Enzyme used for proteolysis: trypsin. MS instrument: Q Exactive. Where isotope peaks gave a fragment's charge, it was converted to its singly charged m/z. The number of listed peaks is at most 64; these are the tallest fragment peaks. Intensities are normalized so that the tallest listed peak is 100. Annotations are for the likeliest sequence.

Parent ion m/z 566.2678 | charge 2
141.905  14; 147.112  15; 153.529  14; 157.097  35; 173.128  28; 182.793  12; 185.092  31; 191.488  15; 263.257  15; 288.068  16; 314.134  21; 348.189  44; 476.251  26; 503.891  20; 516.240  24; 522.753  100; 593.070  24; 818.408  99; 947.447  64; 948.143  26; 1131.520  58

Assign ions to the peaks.
ion	m/z
y1	147.112
y3	348.189
y4	476.251
y7	818.408
y8	947.447
y9 2+	522.753
b2	185.092
b3	314.134
a2	157.097

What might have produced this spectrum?
SPEENVQSNK, near certain

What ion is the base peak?
The peak at m/z 522.753 is the ion y9 2+, which here means the last 9 residues (PEENVQSNK), charge 2+.

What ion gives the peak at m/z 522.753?
The annotation at m/z 522.753 is y9 2+, which stands for the last 9 residues (PEENVQSNK), charge 2+.